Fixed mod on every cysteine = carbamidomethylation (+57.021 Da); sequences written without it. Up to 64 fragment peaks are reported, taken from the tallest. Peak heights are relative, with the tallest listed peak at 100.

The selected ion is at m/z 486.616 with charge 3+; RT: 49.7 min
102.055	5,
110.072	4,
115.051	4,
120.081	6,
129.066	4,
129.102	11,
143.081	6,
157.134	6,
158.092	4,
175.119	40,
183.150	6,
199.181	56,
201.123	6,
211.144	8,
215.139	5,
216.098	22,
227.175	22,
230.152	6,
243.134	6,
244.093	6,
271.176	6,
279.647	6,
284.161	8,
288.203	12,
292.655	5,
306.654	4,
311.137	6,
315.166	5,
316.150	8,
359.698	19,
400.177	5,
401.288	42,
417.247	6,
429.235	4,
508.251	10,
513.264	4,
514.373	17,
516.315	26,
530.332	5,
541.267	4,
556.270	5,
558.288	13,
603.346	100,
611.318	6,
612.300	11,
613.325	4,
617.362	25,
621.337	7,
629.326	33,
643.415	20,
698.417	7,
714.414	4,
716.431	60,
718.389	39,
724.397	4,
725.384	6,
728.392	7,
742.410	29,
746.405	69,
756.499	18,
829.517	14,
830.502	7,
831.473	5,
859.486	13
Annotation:
603.346	y5
716.431	y6
199.181	int(IL-CO)
401.288	y3
175.119	y1
629.326	b6
742.410	b7
516.315	y4
227.175	int(IL)
829.517	y7
558.288	b5
288.203	y2
612.300	b6-NH3
316.150	int(LSD)
698.417	y6-H2O
271.176	y2-NH3
611.318	b6-H2O
201.123	int(LS)
279.647	b5²⁺
230.152	b2
725.384	b7-NH3
315.166	b6²⁺
102.055	immonium E
158.092	y1-NH3
306.654	b6-NH3²⁺
724.397	b7-H2O
429.235	int(ILSD)
541.267	b5-NH3
714.414	a7
Peptide candidates:
  TKEQAAILSDLLR | 0.99
Calculated monoisotopic mass: 1456.8249 Da
Backbone bonds with an ion: 9 of 12
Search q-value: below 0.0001
Protein match: Uroporphyrin-III C-methyltransferase (hemD, Q0RS15)
Protein positions: 337-349
Further peaks fit a co-eluting peptide: AALPLFGER, charge 2, m/z 487.28; its peaks: b2 143.081, y4 508.251, y5 621.337, y6 718.389, y7 831.473

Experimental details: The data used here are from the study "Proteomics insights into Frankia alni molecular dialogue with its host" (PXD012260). Sample source (organism): Frankia alni ACN14a. Recorded for this sample: strain: ACN14a. Protein digestion was performed with trypsin. MS/MS acquired on Q Exactive.